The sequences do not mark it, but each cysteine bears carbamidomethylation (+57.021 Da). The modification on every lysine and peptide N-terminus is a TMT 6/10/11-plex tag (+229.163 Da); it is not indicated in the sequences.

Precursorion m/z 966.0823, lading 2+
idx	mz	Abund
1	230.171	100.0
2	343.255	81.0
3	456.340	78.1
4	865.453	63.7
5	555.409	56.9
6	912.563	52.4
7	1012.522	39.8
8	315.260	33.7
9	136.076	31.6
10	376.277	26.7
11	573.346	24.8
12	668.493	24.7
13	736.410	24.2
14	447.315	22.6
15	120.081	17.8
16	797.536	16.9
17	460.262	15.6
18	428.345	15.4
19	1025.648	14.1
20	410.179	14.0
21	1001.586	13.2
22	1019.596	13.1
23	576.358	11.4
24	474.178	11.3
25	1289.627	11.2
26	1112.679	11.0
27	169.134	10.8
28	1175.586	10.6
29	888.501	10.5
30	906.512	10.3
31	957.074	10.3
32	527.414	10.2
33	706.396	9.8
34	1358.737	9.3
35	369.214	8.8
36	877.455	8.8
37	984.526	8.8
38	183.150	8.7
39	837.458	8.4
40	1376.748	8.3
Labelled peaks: 376.28 -> y1, 447.32 -> y2, 906.51 -> y7, 1019.60 -> y8, 343.26 -> b1, 456.34 -> b2, 797.54 -> b5, 912.56 -> b6, 1025.65 -> b7, 1112.68 -> b8, 888.50 -> y7-H2O, 1001.59 -> y8-H2O, 315.26 -> a1, 428.35 -> a2, 957.07 -> precursor-H2O++, 230.17 -> intact tag
Suggested sequence: ILILDDLSSAVDAK 50%; alternatively ILILDDSLSAVDAK 20%
Neutral mass: 1930.150 Da

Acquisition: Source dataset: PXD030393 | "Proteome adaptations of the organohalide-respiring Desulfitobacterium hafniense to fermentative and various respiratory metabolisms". Sample from Desulfitobacterium hafniense DCB-2. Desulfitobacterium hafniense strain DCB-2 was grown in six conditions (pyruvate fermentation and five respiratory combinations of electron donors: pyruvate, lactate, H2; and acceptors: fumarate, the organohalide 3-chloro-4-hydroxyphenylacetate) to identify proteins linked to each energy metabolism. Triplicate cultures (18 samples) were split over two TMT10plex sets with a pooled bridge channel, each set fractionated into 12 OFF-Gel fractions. Conditions of this sample: strain: DCB-2; material: cells; extract: OFF-Gel peptide fraction; fraction: 01. Proteins were proteolysed with trypsin. Instrument: Orbitrap Fusion Lumos, HCD.